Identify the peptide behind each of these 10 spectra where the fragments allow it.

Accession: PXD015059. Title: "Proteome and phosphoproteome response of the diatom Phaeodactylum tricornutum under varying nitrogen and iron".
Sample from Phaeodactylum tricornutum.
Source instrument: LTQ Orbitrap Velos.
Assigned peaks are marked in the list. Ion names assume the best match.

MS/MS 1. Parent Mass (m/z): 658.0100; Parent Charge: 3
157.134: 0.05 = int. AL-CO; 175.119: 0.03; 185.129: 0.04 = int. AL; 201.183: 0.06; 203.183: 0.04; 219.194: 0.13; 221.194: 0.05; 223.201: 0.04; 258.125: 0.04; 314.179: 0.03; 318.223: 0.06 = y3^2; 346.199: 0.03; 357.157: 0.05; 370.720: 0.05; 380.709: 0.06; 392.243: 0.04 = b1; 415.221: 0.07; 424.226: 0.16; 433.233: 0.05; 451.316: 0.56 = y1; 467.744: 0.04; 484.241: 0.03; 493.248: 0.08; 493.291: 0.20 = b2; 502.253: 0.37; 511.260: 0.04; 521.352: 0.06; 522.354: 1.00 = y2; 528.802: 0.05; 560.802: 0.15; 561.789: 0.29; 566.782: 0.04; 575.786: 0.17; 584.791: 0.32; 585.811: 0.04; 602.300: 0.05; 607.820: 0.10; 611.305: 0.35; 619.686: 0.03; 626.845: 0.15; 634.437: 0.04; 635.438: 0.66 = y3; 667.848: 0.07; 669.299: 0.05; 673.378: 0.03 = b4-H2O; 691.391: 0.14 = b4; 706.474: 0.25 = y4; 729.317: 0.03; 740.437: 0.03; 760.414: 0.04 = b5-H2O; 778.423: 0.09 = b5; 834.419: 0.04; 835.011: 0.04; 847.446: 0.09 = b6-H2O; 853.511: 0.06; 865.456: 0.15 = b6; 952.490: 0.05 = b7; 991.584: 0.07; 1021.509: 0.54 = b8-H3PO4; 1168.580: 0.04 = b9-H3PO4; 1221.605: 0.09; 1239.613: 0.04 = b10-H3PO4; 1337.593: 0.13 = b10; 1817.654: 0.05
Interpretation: [+304.2054]-STPTSSSS[+79.9663]FALAK[+304.2054]
How sure: 75%
Lower-ranked matches: [+304.2054]-STPTSSS[+79.9663]SFALAK[+304.2054] - 20%

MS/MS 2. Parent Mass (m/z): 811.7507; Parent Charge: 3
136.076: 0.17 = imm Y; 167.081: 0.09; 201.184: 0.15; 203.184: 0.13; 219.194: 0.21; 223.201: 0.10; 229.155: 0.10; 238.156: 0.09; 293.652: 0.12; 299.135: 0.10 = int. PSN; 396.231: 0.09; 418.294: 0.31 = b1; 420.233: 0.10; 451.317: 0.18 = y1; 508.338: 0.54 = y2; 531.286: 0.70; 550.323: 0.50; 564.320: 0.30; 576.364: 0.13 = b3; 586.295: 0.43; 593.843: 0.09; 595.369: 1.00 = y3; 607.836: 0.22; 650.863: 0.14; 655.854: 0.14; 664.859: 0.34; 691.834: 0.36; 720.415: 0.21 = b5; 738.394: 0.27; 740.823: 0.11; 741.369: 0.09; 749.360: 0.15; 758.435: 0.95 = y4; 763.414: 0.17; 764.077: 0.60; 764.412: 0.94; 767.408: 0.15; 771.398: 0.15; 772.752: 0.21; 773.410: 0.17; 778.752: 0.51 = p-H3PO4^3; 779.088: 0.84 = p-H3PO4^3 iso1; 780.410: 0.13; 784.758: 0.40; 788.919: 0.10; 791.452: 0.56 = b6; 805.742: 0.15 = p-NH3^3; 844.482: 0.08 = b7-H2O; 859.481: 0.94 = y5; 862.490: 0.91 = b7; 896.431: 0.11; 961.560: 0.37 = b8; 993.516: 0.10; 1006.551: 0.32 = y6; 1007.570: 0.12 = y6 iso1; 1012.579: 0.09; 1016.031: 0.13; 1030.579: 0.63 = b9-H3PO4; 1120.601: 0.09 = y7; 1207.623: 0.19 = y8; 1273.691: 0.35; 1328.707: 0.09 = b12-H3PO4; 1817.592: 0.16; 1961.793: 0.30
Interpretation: [+304.2054]-LSASGAAVS[+79.9663]PSNFTYSGK[+304.2054] as its M+1 isotope
How sure: 98%

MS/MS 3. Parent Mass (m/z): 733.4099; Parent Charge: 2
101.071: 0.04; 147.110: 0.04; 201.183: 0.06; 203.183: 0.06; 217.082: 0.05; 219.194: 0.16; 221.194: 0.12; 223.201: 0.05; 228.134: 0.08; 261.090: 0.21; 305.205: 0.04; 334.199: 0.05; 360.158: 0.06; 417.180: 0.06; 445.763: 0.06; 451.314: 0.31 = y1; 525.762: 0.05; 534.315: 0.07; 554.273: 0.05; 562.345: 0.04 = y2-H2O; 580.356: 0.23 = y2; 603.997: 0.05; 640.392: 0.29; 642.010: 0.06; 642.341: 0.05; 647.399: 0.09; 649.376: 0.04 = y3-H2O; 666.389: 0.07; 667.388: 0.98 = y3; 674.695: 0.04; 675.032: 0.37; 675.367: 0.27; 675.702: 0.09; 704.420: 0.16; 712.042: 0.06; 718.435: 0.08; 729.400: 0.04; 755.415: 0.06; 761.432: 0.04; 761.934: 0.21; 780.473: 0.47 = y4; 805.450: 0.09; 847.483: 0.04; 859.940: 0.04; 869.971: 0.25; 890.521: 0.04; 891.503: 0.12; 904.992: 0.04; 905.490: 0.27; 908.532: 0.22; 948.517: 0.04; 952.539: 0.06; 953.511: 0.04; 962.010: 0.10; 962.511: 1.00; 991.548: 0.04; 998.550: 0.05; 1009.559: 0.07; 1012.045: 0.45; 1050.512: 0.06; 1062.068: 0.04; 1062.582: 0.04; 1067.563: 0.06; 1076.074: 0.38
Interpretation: [+304.2054]-T[+79.9663]LSISEK[+304.2054]
How sure: 55%
Lower-ranked matches: [+304.2054]-TLS[+79.9663]ISEK[+304.2054] - 45%

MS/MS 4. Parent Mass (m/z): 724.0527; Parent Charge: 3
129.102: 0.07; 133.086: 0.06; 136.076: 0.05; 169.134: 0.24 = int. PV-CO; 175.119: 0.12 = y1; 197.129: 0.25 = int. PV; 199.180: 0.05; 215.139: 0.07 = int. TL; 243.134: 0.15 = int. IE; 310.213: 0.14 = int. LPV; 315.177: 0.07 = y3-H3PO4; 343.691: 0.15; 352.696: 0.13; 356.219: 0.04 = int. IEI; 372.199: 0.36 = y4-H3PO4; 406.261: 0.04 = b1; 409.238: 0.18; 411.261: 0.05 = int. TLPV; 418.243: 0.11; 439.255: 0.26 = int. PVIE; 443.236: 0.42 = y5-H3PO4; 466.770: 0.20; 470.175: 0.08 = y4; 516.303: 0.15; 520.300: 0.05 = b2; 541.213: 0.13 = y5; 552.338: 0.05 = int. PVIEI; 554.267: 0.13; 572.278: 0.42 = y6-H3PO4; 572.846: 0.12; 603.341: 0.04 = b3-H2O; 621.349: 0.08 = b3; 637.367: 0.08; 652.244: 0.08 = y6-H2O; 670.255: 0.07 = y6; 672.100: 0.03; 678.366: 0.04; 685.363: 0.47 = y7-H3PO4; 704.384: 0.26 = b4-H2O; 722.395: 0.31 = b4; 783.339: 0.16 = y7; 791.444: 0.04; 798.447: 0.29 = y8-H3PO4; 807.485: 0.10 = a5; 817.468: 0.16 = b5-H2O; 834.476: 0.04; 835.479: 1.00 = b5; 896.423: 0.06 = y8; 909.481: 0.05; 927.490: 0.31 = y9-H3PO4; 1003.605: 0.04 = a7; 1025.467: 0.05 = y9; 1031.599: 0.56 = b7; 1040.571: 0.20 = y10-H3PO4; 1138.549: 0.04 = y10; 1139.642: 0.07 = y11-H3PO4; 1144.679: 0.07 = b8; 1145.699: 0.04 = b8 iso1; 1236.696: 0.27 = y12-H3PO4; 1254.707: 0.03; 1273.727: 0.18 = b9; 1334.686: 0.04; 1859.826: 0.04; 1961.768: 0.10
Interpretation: [+304.2054]-TNTTLPVIEILEAGAS[+79.9663]R as its M+1 isotope
How sure: 99%

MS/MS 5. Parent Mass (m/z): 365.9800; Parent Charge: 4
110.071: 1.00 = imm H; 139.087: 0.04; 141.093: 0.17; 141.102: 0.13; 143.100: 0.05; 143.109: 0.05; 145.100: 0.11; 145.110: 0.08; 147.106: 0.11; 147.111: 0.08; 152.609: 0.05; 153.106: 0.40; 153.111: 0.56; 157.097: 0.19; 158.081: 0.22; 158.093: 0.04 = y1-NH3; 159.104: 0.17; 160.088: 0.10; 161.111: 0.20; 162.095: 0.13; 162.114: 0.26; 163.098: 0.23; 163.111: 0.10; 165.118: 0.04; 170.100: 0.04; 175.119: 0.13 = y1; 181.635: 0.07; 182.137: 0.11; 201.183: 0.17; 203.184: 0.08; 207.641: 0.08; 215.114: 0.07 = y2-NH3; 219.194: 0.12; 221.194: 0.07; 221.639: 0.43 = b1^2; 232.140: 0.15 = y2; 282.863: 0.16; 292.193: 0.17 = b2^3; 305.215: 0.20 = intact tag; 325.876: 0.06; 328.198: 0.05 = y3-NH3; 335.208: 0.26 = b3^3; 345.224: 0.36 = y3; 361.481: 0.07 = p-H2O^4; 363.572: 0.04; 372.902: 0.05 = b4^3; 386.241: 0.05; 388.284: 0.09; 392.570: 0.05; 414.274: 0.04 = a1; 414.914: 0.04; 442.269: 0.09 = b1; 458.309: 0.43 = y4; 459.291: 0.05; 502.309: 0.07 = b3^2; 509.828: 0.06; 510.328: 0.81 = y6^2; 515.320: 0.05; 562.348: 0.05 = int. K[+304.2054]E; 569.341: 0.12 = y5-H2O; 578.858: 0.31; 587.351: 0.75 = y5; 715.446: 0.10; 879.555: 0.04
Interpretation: [+304.2054]-HK[+304.2054]ELLGR
How sure: 99%
Precursor error: -12.0 ppm

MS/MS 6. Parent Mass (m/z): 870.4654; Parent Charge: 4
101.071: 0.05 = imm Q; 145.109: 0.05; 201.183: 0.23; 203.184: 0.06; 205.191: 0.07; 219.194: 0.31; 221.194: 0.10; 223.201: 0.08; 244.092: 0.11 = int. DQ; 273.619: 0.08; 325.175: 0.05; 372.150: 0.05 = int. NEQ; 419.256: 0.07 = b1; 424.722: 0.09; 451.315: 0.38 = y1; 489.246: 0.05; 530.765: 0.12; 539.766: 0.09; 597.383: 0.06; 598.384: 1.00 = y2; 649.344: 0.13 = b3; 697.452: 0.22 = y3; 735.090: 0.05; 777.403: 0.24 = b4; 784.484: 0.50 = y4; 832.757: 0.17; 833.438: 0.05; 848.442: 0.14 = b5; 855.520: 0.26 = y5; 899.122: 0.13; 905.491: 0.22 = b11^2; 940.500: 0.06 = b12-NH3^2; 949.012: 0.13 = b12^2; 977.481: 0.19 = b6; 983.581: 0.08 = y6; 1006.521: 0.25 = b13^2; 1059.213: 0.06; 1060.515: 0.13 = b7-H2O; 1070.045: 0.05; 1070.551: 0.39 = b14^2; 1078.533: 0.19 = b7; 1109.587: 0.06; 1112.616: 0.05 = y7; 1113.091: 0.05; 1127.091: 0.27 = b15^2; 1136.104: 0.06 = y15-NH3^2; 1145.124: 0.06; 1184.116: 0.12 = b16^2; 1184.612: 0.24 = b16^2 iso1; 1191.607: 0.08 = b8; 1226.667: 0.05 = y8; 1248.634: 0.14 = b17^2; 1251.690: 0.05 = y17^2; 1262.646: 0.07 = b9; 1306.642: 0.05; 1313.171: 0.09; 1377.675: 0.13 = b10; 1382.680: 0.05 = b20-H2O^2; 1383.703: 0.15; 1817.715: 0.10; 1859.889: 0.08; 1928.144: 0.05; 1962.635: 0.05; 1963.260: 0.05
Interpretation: [+304.2054]-NTEQAETLADK[+304.2054]SDQLNEQASVFK[+304.2054]
How sure: 99%
Precursor error: -0.9 ppm

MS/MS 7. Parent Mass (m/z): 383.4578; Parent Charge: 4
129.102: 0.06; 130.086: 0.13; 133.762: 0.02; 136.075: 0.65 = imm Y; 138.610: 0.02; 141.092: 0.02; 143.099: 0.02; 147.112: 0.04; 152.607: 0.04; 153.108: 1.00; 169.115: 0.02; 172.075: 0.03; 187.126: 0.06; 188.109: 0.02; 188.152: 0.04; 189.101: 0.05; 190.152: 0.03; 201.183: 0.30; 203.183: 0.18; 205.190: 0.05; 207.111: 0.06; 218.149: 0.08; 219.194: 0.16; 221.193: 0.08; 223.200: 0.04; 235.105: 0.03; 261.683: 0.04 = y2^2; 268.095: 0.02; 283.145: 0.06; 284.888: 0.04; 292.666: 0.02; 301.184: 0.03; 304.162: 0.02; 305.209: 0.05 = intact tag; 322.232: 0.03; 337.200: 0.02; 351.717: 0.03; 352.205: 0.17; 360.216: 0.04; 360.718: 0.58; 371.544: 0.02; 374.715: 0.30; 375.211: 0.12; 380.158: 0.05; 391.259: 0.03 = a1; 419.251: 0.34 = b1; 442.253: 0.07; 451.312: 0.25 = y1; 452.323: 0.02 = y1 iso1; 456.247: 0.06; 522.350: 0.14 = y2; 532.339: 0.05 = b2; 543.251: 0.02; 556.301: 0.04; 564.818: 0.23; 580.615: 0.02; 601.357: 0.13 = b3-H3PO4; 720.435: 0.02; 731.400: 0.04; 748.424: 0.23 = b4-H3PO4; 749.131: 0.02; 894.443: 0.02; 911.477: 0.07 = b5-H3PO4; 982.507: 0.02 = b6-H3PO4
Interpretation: [+304.2054]-NLS[+79.9663]FYAK[+304.2054]
How sure: 99%
Precursor error: -5.5 ppm

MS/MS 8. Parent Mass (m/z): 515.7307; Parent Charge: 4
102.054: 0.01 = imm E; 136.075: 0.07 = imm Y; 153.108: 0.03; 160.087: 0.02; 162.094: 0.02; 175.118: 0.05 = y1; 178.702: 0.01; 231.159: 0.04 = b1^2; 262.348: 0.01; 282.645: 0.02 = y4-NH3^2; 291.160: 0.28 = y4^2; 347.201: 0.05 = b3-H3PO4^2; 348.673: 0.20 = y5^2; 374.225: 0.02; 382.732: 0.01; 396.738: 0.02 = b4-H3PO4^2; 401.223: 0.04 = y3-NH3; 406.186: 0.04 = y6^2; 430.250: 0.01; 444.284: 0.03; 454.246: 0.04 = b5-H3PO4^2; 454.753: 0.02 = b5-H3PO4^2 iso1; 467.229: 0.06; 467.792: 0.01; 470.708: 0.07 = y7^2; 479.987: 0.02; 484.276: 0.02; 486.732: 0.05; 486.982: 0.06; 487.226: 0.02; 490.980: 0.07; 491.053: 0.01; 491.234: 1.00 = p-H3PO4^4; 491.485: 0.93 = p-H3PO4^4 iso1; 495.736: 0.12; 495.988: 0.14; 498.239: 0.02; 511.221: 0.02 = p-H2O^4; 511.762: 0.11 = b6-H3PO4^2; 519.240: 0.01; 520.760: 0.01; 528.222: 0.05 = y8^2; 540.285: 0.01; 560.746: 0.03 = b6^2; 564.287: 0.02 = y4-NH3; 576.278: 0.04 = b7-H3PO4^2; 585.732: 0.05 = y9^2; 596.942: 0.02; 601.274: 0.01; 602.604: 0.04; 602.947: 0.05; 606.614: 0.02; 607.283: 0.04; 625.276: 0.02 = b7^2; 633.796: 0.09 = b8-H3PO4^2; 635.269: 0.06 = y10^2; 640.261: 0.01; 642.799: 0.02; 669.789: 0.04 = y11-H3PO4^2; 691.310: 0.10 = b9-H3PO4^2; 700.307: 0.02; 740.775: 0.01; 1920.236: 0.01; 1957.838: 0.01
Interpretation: [+304.2054]-RYS[+79.9663]VDDEDDYSRR
How sure: 99%
Precursor error: -0.7 ppm

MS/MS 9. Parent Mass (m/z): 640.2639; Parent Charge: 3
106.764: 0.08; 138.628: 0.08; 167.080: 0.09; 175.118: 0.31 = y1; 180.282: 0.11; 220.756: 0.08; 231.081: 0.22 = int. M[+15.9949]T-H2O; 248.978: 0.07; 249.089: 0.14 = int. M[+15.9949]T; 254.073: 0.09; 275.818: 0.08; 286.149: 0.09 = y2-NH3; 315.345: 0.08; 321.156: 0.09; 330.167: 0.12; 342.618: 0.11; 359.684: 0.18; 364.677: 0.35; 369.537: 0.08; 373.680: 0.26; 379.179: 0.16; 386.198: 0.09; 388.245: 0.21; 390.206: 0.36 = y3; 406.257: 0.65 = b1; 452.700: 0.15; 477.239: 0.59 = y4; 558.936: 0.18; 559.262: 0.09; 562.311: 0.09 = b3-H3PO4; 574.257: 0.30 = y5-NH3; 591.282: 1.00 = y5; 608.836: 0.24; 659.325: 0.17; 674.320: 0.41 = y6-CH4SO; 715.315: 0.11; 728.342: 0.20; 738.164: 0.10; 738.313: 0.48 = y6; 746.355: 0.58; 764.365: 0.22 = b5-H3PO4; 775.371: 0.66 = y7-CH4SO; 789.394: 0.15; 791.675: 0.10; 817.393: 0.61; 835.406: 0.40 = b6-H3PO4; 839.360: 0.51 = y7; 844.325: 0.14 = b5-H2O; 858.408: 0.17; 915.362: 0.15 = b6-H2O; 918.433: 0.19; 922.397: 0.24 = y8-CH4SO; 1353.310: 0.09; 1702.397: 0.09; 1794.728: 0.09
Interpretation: [+304.2054]-TSS[+79.9663]DSAM[+15.9949]TM[+15.9949]NSSQR
How sure: 65%
Lower-ranked matches: [+304.2054]-TS[+79.9663]SDSAM[+15.9949]TM[+15.9949]NSSQR - 25%

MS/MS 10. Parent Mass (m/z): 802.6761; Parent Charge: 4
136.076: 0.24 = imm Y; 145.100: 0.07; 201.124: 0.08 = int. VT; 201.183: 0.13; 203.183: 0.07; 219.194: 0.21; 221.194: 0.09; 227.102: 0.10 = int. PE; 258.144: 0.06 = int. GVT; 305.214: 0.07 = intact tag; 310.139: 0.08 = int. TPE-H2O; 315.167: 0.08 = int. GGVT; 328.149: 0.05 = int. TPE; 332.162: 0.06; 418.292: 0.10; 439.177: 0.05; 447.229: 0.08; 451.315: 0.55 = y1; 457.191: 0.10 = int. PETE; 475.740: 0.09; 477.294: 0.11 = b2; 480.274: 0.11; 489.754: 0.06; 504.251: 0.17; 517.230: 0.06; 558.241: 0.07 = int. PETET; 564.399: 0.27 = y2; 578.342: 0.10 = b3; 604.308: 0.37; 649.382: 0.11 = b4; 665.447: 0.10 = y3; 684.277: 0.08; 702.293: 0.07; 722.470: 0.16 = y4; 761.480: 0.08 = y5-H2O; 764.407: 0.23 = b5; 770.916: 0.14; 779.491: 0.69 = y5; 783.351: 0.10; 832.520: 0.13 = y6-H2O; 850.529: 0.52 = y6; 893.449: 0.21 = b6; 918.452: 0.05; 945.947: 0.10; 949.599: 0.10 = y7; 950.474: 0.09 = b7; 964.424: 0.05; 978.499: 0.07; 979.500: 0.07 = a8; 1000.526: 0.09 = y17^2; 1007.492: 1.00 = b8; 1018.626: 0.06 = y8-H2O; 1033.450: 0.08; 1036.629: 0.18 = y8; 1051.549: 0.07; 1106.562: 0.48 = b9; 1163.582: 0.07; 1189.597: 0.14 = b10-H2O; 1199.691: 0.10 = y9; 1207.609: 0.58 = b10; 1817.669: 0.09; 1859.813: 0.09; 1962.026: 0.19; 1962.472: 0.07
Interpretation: [+304.2054]-TATADEGGVTPETETGSVYSVAGGTIK[+304.2054] as its M+1 isotope
How sure: 99%